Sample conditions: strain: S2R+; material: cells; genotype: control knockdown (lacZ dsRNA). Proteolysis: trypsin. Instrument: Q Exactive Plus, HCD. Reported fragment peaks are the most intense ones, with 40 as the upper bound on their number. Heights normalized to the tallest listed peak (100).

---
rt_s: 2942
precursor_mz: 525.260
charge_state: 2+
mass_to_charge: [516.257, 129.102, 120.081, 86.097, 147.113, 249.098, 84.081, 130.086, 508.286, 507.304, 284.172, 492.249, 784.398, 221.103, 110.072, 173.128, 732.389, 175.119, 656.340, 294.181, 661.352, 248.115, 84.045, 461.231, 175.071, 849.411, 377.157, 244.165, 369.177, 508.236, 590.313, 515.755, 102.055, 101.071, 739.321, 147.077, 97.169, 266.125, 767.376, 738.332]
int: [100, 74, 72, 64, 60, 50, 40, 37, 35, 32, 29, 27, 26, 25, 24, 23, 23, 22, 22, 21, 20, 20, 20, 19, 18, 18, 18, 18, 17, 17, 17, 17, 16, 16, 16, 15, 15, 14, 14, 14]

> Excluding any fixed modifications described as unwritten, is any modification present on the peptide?
Modifications to report: none.

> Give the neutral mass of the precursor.
1048.505 Da, where the mass equals 2 times (m/z − 1.00728).

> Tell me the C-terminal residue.
Lysine (K).

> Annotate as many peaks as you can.
ion	m/z
imm. Q-NH3	84.045
imm. K-NH3	84.081
a(1)	101.071
imm. H	110.072
imm. F	120.081
y(1)-H2O	129.102
y(1)-NH3	130.086
y(1)	147.113
b(2)-NH3	249.098
b(2)	266.125
y(2)	294.181
b(3)-NH3	377.157
y(7) 2+	461.231
precursor-H2O 2+	516.257
y(5)	656.340
b(6)-H2O	738.332
b(6)-NH3	739.321
y(6)-NH3	767.376
y(6)	784.398

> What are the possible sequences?
1. QHQTNFFK 99%

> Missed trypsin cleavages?
No site was missed.

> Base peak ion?
It is precursor-H2O 2+ at m/z 516.257: the whole peptide after loss of water.

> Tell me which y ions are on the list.
y1, y2, y5, y6 and y7.

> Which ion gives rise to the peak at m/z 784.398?
The ion y(6) accounts for m/z 784.398: the last 6 residues (QTNFFK), charge 1+.